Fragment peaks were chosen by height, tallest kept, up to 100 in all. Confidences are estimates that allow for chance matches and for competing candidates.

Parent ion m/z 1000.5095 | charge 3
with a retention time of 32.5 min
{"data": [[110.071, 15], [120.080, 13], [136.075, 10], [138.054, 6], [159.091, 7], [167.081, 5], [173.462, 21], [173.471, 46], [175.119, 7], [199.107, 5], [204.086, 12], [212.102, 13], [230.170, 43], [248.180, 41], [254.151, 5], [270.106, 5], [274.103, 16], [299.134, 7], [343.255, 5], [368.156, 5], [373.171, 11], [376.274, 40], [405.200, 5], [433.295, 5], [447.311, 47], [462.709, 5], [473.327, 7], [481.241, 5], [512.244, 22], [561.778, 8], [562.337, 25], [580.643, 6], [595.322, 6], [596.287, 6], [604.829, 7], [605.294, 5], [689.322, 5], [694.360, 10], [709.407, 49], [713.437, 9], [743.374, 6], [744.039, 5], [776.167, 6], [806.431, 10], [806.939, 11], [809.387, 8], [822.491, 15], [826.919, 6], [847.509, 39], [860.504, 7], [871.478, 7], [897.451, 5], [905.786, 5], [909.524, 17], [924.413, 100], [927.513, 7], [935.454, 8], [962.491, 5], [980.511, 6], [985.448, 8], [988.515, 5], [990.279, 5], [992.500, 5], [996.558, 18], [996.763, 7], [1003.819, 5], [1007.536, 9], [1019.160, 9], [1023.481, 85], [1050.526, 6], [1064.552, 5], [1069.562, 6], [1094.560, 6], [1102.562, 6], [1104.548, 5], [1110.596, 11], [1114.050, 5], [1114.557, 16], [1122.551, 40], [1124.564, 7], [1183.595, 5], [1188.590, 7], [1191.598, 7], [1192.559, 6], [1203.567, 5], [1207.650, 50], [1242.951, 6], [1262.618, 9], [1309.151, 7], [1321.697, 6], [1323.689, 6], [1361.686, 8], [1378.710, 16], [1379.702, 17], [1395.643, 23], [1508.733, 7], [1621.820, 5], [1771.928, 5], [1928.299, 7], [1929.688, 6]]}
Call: (+229.16)-AYTEDDVVSADLLGNPNSSIFDAK(+229.16)
Match confidence: near certain, 99%
Competing matches: -
Molecular formula: C126[13C]8H209N29[15N]2O46 | Calculated mass: 2998.5177 Da | Precursor mass error: -3.7 ppm | Intensity explained: 56% | Backbone bonds with an ion: 18 of 23 | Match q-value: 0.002 | Taxon: Chaetomium thermophilum | Measured neutral mass: 2998.507 Da | Cleavage: one end was not made by the enzyme | Order taken from the database: A1-E4, S9-D11
Assignments: 120.080 (imm. F), 136.075 (imm. Y), 212.102 (internal NP), 230.170 (tag ion), 274.103 (internal SAD), 299.134 (internal PNS), 373.171 (internal VSAD), 376.274 (y_1), 447.311 (y_2), 562.337 (y_3), 595.322 (y_9-H2O^2), 694.360 (b_4), 709.407 (y_4), 809.387 (b_5), 822.491 (y_5), 909.524 (y_6), 924.413 (b_6), 980.511 (y_17-NH3^2), 996.558 (y_7), 1023.481 (b_7), 1094.560 (a_8), 1104.548 (b_8-H2O), 1110.596 (y_8), 1122.551 (b_8), 1207.650 (y_9), 1262.618 (b_10-H2O), 1321.697 (y_10), 1361.686 (y_11-NH3), 1378.710 (y_11), 1379.702 (y_11 isotope), 1395.643 (b_11), 1508.733 (b_12), 1621.820 (b_13)

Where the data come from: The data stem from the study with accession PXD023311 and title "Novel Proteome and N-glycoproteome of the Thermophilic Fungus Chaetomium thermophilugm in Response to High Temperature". The specimen is from Thermochaetoides thermophila. Proteins were cut into peptides with trypsin. Fragmentation was carried out by HCD, with Q Exactive Plus as the instrument.